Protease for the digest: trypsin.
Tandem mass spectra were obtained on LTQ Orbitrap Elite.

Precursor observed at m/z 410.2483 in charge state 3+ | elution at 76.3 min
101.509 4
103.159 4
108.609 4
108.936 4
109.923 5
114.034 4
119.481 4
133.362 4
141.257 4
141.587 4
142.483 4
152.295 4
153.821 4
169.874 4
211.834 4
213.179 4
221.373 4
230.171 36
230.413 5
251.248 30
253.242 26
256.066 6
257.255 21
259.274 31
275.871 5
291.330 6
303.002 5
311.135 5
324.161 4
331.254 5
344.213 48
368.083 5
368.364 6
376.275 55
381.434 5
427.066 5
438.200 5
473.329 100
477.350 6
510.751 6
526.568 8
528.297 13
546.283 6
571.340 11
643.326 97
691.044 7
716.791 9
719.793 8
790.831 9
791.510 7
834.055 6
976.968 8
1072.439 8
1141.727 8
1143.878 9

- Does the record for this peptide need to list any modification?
  Yes, it has a TMT 6/10/11-plex tag on the N-terminus and a TMT 6/10/11-plex tag on K7.

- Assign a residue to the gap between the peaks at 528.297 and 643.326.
  The interval measures 115.029 and matches aspartate (D), residue mass 115.027.

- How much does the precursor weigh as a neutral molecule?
  The expression (m/z − 1.00728) × 3 evaluates to 1227.723 Da.

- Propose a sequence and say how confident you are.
  1. [+229.1629]-NPSDLPK[+229.1629] | 95%

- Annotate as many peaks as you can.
  m/z 230.171: intact tag
m/z 344.213: b1
m/z 376.275: y1
m/z 473.329: y2
m/z 528.297: b3
m/z 643.326: b4

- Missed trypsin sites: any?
  No, none.

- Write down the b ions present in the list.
  b1, b3 and b4.

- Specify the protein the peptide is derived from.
  Elongation factor 2 (MGAL_10B026869, A0A8B6EYD8), residues 497 to 503.